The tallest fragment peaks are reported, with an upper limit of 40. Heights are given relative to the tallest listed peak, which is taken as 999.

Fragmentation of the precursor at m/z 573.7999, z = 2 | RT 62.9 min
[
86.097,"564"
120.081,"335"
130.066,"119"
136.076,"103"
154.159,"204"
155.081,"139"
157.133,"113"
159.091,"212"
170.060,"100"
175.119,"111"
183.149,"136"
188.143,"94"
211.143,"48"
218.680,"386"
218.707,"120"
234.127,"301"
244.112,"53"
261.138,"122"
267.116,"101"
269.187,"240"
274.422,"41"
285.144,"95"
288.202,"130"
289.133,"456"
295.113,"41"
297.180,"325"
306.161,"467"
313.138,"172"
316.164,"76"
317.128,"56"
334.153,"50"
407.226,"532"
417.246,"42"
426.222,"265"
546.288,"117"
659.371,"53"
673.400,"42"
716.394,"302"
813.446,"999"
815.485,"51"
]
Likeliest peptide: WFPGIEELR
Probability correct: 99%
Mods: none
Formula: C55H79N13O14
Theoretical neutral mass: 1145.5869 Da
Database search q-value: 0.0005
Species: Drosophila melanogaster
Neutral mass: 1145.585 Da
Matched peaks: 86.097 L/I immonium | 120.081 F immonium | 155.081 internal PG | 159.091 W immonium | 175.119 y1 | 288.202 y2 | 306.161 a2 | 334.153 b2 | 407.226 y7++ | 417.246 y3 | 546.288 y4 | 659.371 y5 | 716.394 y6 | 813.446 y7

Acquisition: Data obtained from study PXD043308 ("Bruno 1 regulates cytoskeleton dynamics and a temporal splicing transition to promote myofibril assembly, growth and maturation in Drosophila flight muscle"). This one is from Drosophila melanogaster. Experimental condition: material: flight muscle. The digestion used trypsin. MS/MS on Q Exactive HF, fragmentation by HCD.